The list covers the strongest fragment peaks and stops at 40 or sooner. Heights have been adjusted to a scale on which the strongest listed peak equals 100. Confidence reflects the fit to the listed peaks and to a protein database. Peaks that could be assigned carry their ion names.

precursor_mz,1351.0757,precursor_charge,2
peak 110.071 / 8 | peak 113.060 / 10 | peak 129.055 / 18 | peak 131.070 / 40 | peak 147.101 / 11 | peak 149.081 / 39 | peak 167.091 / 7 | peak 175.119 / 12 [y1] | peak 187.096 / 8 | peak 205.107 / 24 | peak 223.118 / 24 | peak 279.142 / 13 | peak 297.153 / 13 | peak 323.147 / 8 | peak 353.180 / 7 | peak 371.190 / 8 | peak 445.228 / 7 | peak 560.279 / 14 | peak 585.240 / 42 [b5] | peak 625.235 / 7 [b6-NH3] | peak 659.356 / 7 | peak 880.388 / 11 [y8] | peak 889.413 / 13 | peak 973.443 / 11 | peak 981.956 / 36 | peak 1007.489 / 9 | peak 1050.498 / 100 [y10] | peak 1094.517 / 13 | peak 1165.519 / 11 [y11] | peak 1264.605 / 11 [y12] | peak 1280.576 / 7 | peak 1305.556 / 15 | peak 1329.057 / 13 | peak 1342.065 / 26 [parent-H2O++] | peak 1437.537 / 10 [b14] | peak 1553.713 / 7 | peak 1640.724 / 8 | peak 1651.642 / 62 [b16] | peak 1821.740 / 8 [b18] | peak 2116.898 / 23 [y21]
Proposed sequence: AGYRDGFGASGSC(+57.02)EVDAVC(+57.02)ATQSGTR and a sodium ion in place of a proton (+21.982 Da), position not fixed by the fragments
Match probability: 0.40
Precursor neutral mass: 2700.137 Da

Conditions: The protease here was trypsin. The spectra come from Q Exactive, and fragmentation was by HCD.